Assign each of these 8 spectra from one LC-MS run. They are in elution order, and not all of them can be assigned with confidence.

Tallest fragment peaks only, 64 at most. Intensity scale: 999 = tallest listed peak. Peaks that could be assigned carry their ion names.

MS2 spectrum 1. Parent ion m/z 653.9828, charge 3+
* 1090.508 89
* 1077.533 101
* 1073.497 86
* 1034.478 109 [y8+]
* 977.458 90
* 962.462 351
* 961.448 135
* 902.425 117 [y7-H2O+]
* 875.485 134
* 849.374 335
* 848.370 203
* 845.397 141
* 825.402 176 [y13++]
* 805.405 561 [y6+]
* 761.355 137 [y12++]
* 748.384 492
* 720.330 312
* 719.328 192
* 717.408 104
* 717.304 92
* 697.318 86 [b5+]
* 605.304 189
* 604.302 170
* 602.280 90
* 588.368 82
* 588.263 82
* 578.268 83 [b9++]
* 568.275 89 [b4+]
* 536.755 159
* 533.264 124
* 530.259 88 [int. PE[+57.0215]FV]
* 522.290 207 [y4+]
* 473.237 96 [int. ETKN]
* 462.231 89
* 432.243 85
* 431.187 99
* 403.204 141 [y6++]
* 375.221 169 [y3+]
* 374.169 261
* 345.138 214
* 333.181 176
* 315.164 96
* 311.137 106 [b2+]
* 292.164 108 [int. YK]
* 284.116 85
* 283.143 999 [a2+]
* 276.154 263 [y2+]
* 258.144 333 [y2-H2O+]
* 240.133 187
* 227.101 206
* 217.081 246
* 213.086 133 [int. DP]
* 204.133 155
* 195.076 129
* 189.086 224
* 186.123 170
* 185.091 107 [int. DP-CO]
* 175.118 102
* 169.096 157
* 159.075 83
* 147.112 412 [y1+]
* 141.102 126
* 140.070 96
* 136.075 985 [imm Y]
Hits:
1. FYKEETKNDPE[+57.0215]FVEK | leaning
Measured neutral mass: 1958.927 Da

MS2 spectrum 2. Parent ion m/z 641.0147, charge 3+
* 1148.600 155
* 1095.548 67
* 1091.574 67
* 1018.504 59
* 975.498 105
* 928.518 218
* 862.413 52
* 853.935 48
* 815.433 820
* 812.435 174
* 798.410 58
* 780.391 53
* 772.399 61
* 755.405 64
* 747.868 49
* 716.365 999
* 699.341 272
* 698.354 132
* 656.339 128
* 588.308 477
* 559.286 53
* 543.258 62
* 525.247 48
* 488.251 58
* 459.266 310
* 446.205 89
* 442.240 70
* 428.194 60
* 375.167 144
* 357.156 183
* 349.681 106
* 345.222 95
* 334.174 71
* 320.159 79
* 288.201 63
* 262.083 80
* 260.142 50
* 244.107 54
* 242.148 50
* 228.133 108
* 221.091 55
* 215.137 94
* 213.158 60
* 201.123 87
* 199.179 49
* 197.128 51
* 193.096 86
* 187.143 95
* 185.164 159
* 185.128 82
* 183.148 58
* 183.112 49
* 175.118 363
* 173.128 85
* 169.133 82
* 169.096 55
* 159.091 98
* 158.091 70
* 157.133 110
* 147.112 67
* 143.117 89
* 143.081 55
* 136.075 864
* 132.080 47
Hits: none found
Measured neutral mass: 1920.022 Da

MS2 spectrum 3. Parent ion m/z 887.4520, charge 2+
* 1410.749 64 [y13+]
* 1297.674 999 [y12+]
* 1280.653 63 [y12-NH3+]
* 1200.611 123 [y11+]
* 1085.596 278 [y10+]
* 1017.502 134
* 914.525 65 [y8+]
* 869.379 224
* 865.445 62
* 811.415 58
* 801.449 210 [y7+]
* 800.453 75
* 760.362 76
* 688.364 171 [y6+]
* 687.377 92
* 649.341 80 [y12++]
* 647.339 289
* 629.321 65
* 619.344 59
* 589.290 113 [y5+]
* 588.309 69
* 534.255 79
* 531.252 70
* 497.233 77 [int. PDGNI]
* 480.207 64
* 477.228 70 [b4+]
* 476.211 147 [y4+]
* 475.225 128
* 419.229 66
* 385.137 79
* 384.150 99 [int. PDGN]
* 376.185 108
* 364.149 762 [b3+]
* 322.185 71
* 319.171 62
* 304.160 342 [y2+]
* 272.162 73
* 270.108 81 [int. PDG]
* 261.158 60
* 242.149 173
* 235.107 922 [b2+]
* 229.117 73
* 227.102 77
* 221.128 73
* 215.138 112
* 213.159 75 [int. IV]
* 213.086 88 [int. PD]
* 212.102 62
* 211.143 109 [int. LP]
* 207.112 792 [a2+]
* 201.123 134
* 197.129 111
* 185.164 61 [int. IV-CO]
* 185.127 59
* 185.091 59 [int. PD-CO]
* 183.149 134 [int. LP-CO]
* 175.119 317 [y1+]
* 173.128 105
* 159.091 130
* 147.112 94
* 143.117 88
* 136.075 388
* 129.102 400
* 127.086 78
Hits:
1. SFELPDGNIIVIGN[+0.9840]ER | fairly confident
Calculated mass: 1772.8945 Da
Bonds covered: 12 of 15
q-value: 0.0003
Measured neutral mass: 1772.889 Da

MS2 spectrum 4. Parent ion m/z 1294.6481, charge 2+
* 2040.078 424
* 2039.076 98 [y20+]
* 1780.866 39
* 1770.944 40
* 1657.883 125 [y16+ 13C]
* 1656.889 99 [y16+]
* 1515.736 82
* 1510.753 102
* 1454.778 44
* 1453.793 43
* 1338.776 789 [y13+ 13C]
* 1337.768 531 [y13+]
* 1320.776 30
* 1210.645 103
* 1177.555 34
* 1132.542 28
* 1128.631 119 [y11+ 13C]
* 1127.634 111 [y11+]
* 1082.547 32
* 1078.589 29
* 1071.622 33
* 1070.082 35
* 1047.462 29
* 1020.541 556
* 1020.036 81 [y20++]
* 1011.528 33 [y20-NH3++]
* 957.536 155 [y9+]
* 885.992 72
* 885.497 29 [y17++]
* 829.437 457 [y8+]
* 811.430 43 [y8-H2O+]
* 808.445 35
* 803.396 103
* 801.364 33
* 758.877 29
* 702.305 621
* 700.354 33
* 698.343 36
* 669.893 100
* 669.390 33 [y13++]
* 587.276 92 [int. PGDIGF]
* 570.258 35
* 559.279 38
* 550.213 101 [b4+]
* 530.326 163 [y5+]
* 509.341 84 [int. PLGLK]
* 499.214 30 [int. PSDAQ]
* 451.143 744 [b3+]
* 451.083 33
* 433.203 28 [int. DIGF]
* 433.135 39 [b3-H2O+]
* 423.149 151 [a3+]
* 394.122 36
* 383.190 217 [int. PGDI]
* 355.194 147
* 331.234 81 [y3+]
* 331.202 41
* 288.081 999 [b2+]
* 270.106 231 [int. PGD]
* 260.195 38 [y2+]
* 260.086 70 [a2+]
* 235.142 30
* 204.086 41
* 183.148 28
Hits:
1. DD[+57.0215]YVPGDIGFDPLGLKPSDAQALK | doubtful
2. D[+57.0215]DYVPGDIGFDPLGLKPSDAQALK | doubtful
3. [+57.0215]-DDYVPGDIGFDPLGLKPSDAQALK | doubtful
Measured neutral mass: 2587.282 Da

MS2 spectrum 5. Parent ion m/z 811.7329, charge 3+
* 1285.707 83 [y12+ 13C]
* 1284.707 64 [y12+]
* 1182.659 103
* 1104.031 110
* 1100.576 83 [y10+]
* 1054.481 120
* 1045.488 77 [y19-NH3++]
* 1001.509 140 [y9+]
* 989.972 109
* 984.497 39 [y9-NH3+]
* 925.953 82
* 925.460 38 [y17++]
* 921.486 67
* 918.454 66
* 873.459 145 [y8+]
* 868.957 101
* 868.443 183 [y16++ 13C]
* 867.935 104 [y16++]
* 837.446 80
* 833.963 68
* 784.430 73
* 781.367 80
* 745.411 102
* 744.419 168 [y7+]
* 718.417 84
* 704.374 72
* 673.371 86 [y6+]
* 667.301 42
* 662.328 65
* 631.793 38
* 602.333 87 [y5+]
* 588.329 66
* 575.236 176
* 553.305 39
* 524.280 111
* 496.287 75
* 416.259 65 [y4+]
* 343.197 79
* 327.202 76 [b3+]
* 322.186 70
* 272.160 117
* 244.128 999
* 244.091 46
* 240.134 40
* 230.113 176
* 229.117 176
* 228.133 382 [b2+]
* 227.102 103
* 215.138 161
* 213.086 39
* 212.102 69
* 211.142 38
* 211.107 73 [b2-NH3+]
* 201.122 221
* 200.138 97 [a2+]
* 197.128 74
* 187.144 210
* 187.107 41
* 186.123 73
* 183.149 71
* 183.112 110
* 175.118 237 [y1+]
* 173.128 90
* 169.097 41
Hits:
1. INVEQDLPSDLAVQEAAWGLAR with a potassium ion in place of a proton (+37.956 Da) (unlocalised) | fairly confident
Species: Phaeodactylum tricornutum
Measured neutral mass: 2432.177 Da

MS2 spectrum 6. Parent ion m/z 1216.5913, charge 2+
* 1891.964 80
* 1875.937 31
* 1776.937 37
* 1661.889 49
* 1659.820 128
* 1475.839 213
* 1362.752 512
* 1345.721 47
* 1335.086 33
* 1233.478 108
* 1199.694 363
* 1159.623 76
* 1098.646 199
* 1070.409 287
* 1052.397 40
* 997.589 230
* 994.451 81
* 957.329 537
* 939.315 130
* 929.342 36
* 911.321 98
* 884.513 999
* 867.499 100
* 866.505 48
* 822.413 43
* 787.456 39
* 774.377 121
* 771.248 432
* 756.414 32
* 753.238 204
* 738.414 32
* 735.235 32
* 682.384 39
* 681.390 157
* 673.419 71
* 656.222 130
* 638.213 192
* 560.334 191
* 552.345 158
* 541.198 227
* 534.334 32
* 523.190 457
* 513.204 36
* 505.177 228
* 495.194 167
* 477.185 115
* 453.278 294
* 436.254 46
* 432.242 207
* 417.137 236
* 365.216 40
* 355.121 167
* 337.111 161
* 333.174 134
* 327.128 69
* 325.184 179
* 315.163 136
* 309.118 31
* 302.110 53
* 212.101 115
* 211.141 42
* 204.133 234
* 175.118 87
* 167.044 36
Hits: no reliable match
Measured neutral mass: 2431.168 Da

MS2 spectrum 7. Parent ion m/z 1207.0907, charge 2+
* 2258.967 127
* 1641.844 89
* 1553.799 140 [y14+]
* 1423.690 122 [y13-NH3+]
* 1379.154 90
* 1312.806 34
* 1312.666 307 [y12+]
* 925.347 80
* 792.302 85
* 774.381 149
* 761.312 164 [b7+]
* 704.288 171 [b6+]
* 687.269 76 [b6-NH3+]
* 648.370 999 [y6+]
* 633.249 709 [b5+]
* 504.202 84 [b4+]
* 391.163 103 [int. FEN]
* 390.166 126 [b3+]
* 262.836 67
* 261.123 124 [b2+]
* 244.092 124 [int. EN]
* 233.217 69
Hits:
1. [+42.0106]-AFENEAGVIQPTGFFDPFGLSK | tentative
Measured neutral mass: 2412.167 Da

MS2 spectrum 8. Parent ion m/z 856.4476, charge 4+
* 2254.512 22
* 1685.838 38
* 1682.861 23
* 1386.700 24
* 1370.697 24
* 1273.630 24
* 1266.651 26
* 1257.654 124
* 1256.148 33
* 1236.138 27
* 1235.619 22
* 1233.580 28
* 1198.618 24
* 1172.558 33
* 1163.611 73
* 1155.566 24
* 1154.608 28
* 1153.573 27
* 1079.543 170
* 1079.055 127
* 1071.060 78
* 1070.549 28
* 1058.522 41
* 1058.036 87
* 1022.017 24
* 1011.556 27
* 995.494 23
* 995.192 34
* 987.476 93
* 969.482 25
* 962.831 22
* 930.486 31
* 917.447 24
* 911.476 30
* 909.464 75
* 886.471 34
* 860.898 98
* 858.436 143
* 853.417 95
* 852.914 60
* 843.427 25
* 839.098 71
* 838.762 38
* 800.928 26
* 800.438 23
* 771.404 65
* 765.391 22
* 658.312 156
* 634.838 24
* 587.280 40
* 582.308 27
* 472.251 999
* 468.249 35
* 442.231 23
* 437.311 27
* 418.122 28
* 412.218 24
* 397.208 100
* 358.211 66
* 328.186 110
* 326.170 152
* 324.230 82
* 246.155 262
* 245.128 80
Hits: unassigned
Measured neutral mass: 3421.761 Da

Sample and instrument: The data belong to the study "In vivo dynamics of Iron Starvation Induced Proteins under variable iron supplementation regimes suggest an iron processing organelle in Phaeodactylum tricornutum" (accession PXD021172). The specimen is from Phaeodactylum tricornutum. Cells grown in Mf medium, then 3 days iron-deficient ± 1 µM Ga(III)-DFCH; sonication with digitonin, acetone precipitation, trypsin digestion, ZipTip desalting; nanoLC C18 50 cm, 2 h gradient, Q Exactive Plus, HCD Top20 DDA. Recorded for this sample: material: cells. Digested with trypsin. Instrument for these spectra: Q Exactive Plus.